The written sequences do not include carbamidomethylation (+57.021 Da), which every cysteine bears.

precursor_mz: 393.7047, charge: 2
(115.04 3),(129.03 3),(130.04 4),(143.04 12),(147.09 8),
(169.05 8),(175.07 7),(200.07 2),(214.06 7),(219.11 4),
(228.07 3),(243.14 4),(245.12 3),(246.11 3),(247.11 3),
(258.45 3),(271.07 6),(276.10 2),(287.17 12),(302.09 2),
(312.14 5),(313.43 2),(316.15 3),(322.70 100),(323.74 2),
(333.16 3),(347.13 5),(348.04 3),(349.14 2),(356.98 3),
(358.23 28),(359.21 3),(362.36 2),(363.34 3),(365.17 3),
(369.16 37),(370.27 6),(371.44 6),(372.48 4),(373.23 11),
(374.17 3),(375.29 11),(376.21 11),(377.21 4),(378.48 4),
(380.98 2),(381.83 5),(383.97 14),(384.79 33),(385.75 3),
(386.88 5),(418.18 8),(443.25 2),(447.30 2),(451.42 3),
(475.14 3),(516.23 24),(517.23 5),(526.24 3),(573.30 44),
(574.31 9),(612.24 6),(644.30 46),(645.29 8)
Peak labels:
  115.04 a2
  143.04 b2
  175.07 y1
  214.06 b3
  271.07 b4
  287.17 y5^2
  312.14 y2
  322.70 y6^2
  358.23 y7^2
  369.16 y3
  370.27 y3 isotope
  384.79 parent-H2O^2
  418.18 b5
  475.14 b6
  516.23 y4
  517.23 y4 isotope
  573.30 y5
  574.31 y5 isotope
  612.24 b7
  644.30 y6
  645.29 y6 isotope
Proposed peptides:
* AAAGFGHR (prob. 99%)
Precursor error: +2.0 ppm; Intensity explained: 70%; Source protein: Tuberculostearic acid methyltransferase UfaA1 (ufaA1, O53732); Position in protein: 251-258; Species: Mycobacterium tuberculosis; Neutral mass: 785.395 Da; Residues whose order the peaks leave open: none

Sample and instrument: Sample from Mycobacterium tuberculosis variant bovis BCG. Experimental condition: strain: BCG; material: membrane vesicles; extract: SDS-PAGE in-gel tryptic digest. Cleavage enzyme: trypsin. The instrument used was LTQ Orbitrap Velos Pro. Low-resolution MS/MS; allow 0.5 m/z on fragment masses.